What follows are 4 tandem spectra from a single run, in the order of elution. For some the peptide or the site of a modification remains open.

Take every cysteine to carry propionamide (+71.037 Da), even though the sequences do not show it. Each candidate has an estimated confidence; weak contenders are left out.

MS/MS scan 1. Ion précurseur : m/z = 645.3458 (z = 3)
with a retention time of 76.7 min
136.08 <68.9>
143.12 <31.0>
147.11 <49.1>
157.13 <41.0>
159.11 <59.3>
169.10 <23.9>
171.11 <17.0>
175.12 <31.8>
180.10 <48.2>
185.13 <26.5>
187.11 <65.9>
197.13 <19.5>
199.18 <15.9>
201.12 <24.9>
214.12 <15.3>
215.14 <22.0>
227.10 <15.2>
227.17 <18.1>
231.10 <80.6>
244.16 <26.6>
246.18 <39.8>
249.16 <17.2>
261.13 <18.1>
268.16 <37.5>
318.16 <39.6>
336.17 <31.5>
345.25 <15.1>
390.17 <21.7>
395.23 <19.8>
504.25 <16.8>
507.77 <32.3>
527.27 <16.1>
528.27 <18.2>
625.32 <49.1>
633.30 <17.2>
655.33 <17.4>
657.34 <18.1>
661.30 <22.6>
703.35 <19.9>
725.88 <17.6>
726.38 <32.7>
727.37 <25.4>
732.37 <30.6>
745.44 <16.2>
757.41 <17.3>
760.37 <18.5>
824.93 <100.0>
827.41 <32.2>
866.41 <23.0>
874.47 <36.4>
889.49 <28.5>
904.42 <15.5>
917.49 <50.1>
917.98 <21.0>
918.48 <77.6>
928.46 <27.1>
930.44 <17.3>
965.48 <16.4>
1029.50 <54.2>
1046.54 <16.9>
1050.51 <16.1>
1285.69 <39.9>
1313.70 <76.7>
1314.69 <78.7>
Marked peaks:
147.11	y1
159.11	a2
169.10	b2-H2O
187.11	b2
215.14	y4-NH3^2+
246.18	y2
268.16	b3-H2O
318.16	int. PTH-H2O
336.17	int. PTH
345.25	y3
633.30	int. PTHPEA
725.88	y14^2+
745.44	y7
824.93	y16^2+
874.47	y17^2+
917.49	y9
917.98	y18^2+
1313.70	y13
1314.69	y13 iso1
Peptide candidates:
1. VSVPTHPEAVGDAS[Formyl]LTVVK (0.60)
2. VSVPTHPEAVGDASLT[Formyl]VVK (0.25)
These differ only in where the modification sits.

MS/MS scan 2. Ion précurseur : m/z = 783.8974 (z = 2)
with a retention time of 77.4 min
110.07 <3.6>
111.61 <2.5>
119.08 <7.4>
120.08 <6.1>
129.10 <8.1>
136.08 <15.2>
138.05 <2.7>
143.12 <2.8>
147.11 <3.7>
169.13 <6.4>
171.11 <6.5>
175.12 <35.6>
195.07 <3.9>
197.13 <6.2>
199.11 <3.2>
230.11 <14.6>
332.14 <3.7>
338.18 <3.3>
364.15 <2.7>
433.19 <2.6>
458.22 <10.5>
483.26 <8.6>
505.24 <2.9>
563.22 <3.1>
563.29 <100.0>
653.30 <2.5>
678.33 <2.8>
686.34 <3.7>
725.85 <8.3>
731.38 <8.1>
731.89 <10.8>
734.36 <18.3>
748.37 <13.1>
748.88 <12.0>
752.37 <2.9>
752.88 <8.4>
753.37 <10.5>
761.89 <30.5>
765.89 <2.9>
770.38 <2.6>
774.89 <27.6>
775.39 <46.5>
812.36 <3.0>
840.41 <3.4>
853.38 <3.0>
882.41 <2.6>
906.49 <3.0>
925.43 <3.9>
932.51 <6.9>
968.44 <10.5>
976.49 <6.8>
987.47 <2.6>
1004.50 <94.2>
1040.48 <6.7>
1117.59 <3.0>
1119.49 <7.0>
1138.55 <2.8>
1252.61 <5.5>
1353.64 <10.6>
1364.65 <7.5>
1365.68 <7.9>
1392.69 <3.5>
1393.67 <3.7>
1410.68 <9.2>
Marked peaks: -
Peptide candidates: not identified

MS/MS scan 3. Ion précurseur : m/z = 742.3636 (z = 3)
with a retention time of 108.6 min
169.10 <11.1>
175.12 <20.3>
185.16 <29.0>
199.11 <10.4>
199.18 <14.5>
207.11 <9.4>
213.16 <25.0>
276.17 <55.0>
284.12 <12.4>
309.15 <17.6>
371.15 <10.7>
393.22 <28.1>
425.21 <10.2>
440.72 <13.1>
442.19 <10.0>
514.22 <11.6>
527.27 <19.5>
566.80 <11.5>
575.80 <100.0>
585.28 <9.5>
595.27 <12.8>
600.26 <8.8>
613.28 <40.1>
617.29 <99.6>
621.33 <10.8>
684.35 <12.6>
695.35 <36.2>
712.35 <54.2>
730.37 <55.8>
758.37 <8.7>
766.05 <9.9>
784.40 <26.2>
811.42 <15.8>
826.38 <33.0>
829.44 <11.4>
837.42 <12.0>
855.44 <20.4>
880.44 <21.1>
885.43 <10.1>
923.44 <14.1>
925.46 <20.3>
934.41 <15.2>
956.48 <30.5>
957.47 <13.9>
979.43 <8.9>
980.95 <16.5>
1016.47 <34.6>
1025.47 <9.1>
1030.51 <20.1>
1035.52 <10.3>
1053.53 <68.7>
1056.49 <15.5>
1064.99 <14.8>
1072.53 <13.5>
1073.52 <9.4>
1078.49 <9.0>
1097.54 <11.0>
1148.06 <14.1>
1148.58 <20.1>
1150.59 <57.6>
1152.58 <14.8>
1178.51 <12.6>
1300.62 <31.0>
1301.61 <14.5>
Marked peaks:
169.10	b2-H2O
175.12	y1
276.17	y2
309.15	y5^2+
600.26	y5-NH3
617.29	y5
730.37	y6
811.42	y7-H2O
829.44	y7
885.43	b9
1030.51	y9
Peptide candidates:
1. VSQGLN[Deamidated]GDLYFSNVLPEDTR (0.85)

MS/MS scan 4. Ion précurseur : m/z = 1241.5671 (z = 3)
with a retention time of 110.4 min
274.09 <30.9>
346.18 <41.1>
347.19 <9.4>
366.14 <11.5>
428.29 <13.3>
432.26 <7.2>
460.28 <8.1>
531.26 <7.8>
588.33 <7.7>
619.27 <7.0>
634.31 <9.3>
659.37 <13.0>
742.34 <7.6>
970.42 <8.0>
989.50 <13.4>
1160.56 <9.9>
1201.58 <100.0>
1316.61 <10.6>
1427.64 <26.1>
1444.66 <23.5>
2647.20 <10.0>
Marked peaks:
346.18	b3
347.19	y3
460.28	y4
531.26	b6
588.33	y5
659.37	y6
989.50	y9
1201.58	y11
1316.61	y12
1427.64	y13-NH3
1444.66	y13
Peptide candidates:
1. M[Oxidation]VVGGAQAGDAGTYHCTAAEWIQDPDGSWAQIAEK with an M+2 precursor (0.90)

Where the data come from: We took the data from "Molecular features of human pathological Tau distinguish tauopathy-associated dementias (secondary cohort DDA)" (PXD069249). The biological material was derived from Homo sapiens. Pathological Tau was isolated from post-mortem brain tissue of people with different tauopathies to find disease-specific molecular features. This subset compares progressive supranuclear palsy, corticobasal degeneration and Pick's disease in one brain region (Brodmann area 39). Sample conditions: material: brain tissue, Brodmann area 39; extract: sarkosyl-insoluble fraction; clinical group: progressive supranuclear palsy. Enzymatic digestion was performed using trypsin. Fragment spectra were generated by HCD and measured on Q Exactive HF.